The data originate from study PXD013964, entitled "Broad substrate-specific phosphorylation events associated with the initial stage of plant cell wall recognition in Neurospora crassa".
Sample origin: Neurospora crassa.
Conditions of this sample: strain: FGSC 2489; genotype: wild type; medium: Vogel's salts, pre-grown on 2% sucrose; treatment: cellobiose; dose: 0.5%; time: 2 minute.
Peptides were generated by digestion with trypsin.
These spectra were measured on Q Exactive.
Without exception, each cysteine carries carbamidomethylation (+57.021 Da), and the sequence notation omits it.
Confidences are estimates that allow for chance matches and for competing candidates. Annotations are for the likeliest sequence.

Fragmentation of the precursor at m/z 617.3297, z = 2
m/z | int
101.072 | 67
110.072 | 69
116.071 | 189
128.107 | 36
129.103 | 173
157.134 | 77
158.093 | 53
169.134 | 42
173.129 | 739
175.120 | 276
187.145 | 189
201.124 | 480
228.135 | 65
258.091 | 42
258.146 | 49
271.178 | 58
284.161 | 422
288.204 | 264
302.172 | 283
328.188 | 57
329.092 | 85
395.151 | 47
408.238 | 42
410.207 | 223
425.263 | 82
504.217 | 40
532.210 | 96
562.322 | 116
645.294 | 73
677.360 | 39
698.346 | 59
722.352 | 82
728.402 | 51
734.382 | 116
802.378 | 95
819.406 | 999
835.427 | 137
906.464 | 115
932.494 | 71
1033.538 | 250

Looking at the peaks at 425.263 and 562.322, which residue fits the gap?
For a gap of 137.059, the match is histidine (H), with residue mass 137.059.

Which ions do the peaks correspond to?
175.12  y1
288.20  y2
425.26  y3
562.32  y4
722.35  y5
819.41  y6
410.21  y6++
932.49  y7
1033.54  y8
201.12  b2
302.17  b3
158.09  y1-NH3
271.18  y2-NH3
408.24  y3-NH3
802.38  y6-NH3
284.16  b3-H2O
173.13  a2
258.09  int(PC)
395.15  int(PCH)
532.21  int(PCHH)
645.29  int(PCHHI)
110.07  imm. H

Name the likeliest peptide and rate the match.
#1 TVTIPCHHIR (confidence 99%)

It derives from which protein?
Woronin body major protein (hex-1, P87252), residues 32 to 41.